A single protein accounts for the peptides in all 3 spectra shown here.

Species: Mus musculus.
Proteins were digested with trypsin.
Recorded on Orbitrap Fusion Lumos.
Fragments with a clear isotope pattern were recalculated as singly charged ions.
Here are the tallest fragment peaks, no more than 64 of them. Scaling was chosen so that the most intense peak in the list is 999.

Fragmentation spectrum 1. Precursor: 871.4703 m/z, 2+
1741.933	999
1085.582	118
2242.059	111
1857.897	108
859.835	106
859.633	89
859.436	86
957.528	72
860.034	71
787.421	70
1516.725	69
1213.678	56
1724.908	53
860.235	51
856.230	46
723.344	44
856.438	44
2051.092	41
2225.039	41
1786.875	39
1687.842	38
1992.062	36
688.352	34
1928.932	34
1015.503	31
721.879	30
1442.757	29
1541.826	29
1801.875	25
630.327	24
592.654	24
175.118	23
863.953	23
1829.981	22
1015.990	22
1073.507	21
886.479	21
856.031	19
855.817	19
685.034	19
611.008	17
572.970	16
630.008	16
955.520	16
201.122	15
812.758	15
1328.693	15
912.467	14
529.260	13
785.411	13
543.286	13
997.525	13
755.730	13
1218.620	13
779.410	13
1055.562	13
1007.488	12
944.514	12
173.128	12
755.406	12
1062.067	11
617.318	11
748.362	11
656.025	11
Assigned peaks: 175.118 [y1 +R], 617.318 [y4 +QWQ], 688.352 [y5 +A], 787.421 [y6 +V], 886.479 [y7 +V], 957.528 [y8 +A], 1085.582 [y9 +Q], 543.286 [y9++], 1213.678 [y10 +K], 1328.693 [y11 +D], 1442.757 [y12 +N], 721.879 [y12++], 1541.826 [y13 +V], 201.122 [b2 +SL], 529.260 [b5 +VND], 785.411 [b7 +KQ], 856.438 [b8 +A], 955.520 [b9 +V], 173.128 [a2], 1741.933 [p]
Best match: SLVNDKQAVVAQWQR
Match probability: 0.99

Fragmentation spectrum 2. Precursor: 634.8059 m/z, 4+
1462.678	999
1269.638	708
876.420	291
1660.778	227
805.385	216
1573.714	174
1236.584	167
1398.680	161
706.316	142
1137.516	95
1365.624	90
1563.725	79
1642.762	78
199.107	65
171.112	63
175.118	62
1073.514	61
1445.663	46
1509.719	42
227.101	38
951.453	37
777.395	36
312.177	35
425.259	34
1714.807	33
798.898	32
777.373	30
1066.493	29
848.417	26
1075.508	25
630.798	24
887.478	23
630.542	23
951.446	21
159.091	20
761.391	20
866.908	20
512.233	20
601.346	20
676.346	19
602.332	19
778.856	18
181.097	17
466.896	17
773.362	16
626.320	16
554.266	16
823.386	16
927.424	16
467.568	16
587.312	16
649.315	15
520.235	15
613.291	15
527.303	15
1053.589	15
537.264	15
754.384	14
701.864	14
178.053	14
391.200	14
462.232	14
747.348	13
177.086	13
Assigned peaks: 175.118 [y1 +R], 312.177 [y2 +H], 425.259 [y3 +L], 951.453 [y7], 1137.516 [y9 +AD], 1236.584 [y10 +V], 1365.624 [y11 +E], 1462.678 [y12 +P], 1563.725 [y13 +T], 1660.778 [y14 +P], 554.266 [y14+++], 1073.514 [y18++], 391.200 [b3 +KFD], 520.235 [b4 +E], 706.316 [b5 +W], 805.385 [b6 +V], 876.420 [b7 +A], 1398.680 [y12-CH4SO], 1445.663 [y12-NH3], 773.362 [y13-H2O++], 1642.762 [y14-H2O], 777.395 [a6], 630.542 [p-NH3++++], 171.112 [internal VA], 181.097 [internal PT-H2O], 199.107 [internal PT], 227.101 [internal PE], 512.233 [internal PEVAD], 159.091 [immonium W], 630.798 [p-NH3++++ isotope]
Best match: KFDEWVAPTPEVADM[+15.9949]QNHLHR
Match probability: 0.99

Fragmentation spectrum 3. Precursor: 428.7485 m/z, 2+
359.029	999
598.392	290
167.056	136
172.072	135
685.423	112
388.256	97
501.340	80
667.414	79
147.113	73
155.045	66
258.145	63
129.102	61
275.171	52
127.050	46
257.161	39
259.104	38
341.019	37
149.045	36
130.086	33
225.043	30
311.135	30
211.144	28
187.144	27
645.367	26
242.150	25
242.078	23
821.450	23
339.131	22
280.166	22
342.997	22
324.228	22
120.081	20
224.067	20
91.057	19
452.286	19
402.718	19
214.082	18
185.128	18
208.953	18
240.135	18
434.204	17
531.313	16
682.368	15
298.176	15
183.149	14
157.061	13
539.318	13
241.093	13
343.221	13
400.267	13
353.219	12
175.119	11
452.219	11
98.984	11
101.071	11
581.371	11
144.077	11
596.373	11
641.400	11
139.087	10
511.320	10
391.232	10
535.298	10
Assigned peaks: 147.113 [y1 +K], 275.171 [y2 +Q], 388.256 [y3 +L], 501.340 [y4 +L], 598.392 [y5 +P], 685.423 [y6 +S], 172.072 [b2 +GN], 259.104 [b3 +S], 129.102 [y1-H2O], 130.086 [y1-NH3], 257.161 [y2-H2O], 258.145 [y2-NH3], 581.371 [y5-NH3], 667.414 [y6-H2O], 391.232 [y7-H2O++], 155.045 [b2-NH3], 241.093 [b3-H2O], 242.078 [b3-NH3], 339.131 [b4-NH3], 452.219 [b5-NH3], 144.077 [a2], 280.166 [internal SPL-H2O], 298.176 [internal SPL], 324.228 [internal PLL], 452.286 [internal PLLQ], 101.071 [immonium Q]
Best match: GNSPLLQK
Match probability: 0.99

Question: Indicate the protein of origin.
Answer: Activating signal cointegrator 1 complex subunit 2 (Ascc2, Q91WR3).

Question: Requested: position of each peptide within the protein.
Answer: KFDEWVAPTPEVADMQNHLHR (101-121), GNSPLLQK (171-178), SLVNDKQAVVAQWQR (568-582).

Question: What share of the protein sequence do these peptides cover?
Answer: 6%, that is 44 of 749 residues.